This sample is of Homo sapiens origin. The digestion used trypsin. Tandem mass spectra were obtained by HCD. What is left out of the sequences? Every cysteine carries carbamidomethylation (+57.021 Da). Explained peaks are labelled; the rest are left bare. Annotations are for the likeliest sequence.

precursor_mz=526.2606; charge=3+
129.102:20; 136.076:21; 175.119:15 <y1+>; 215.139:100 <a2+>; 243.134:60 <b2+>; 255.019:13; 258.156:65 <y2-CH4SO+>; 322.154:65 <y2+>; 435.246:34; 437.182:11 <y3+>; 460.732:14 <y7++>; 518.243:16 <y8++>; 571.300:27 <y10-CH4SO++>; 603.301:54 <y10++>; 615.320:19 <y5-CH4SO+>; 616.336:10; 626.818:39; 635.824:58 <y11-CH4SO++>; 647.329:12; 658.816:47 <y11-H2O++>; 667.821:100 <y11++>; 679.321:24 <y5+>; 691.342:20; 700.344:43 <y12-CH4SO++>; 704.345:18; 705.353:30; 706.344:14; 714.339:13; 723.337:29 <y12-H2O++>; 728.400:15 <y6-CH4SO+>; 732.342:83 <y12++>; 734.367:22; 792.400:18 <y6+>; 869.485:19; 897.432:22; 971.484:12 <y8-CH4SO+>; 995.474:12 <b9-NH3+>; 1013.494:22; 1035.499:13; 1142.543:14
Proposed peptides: {"IEEGLDQINKDM(+15.99)R": "99%"}
Elemental formula: C64H109N19O25S
Matched intensity: 71%
Protein match: Synaptosomal-associated protein 23 (SNAP23, O00161)
Organism: Homo sapiens
Measured neutral mass: 1575.760 Da